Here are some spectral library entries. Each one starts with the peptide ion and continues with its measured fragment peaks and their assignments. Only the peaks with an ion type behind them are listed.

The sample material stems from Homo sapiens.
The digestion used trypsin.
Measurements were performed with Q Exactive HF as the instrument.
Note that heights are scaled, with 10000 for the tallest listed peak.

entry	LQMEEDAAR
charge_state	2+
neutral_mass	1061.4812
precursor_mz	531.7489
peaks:
175.119 / 10000 y1 | 821.348 / 5334 y7 | 158.093 / 4358 y1-NH3
690.306 / 1720 y6 | 242.150 / 1689 b2 | 112.087 / 1669 Imm-R-NH3
561.268 / 1611 y5 | 932.372 / 1173 y8-NH3 | 317.194 / 1121 y3
225.124 / 1062 b2-NH3 | 466.200 / 836 y8-H2O++ | 432.221 / 700 y4
157.109 / 686 y1-H2O
Estimated probability: 0.99